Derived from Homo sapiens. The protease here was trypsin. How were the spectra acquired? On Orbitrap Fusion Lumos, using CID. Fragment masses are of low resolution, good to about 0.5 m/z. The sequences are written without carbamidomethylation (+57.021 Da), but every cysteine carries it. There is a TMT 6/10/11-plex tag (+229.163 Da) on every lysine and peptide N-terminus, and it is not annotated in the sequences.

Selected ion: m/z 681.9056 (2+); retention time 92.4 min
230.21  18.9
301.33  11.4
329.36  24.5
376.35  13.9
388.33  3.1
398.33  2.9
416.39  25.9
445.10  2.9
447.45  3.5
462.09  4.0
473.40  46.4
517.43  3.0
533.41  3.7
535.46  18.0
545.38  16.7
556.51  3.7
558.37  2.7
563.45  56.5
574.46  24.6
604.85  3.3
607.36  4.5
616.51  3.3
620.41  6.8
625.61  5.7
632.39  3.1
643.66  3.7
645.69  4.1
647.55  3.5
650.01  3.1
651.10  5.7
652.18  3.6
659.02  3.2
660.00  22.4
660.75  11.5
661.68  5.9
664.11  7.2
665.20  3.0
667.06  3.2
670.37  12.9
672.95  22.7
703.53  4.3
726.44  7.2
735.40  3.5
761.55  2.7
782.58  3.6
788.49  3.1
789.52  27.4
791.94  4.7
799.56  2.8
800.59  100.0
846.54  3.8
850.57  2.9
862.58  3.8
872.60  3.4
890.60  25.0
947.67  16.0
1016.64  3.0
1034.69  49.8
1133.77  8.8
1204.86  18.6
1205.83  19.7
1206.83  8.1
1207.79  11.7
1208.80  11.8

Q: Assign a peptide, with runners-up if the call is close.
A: VSFPETPK
Estimated probability: 0.99
Not ruled out: none

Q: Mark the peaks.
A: a1+ (301.33), b1+ (329.36), y1+ (376.35), a2+ (388.33), b2-H2O+ (398.33), b2+ (416.39), y2+ (473.40), a3+ (535.46), b3-H2O+ (545.38), y3-H2O+ (556.51), b3+ (563.45), y3+ (574.46), parent-H2O++ (672.95), y4+ (703.53), a5+ (761.55), y5-H2O+ (782.58), b5+ (789.52), y5+ (800.59), a6+ (862.58), b6-H2O+ (872.60), b6+ (890.60), y6+ (947.67), y7-H2O+ (1016.64), y7+ (1034.69)